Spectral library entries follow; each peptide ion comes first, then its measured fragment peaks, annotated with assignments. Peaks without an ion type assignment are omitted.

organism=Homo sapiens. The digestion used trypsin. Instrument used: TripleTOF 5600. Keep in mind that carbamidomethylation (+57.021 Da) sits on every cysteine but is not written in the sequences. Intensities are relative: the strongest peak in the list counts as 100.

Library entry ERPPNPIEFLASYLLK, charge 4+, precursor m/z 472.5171
86.096	33	imm L/I
120.080	39	imm F
251.102	21	int(SY)
260.197	37	y2
269.125	19	b2-NH3
304.130	23	int(ASY-H2O)
322.141	25	int(ASY)
340.186	19	int(PIE)
346.176	19	b6++
365.195	37	b3-H2O
383.207	21	b3
402.726	25	b7++
467.248	27	b8++
487.254	19	int(PIEF)
540.784	37	b9++
566.310	19	a5
576.289	48	b5-H2O
594.295	80	b5
623.366	46	y5
694.421	100	y6
804.435	27	b7
915.479	25	b8-H2O
933.482	69	b8
Certainty: confident, 99%

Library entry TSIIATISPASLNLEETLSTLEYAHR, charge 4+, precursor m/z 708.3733
86.098	37	imm L/I
284.165	48	b3-H2O
302.169	37	b3
312.172	21	y2
546.289	40	y4
569.337	19	b6-H2O
675.317	56	y5
715.853	15	y12-H2O++
788.419	37	y6
838.420	43	y14++
889.451	52	y7
938.460	19	y16++
976.483	100	y8
1022.529	23	y18++
1089.564	61	y9
1190.601	87	y10
1301.673	17	y11-H2O
1319.664	37	y11
1448.721	31	y12
Certainty: confident, 99%

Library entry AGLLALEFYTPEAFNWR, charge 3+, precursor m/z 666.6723
242.149	50	b3
460.233	60	y7++
475.244	50	y3
622.321	40	y4
656.807	20	y10-H2O++
668.394	20	b7
693.339	100	y5
815.475	30	b8
919.458	81	y7
1002.473	20	y8-H2O
1020.494	60	y8
Certainty: confident, 99%

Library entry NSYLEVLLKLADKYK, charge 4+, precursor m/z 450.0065
202.080	34	b2
310.173	19	y2
365.143	34	b3
438.265	26	y3
445.502	100	precursor-H2O++++
445.751	26	precursor-NH3++++
478.296	39	y12+++
489.802	30	y8++
546.347	83	y9++
553.289	27	y4
595.887	34	y10++
624.336	17	y5
651.388	17	y11-H2O++
660.402	99	y11++
716.932	39	y12++
737.420	34	y6
865.506	26	y7
Certainty: confident, 99%

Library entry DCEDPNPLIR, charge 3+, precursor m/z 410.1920
86.096	11	imm L/I
87.056	6	imm N
175.119	11	y1
212.103	10	int(PN)
248.069	10	a2
249.676	18	y4++
271.174	6	y2-NH3
276.065	26	b2
288.207	16	y2
401.289	15	y3
405.110	7	b3
498.343	100	y4
502.124	6	b4-H2O
520.134	27	b4
612.385	5	y5
617.192	11	b5
Certainty: confident, 99%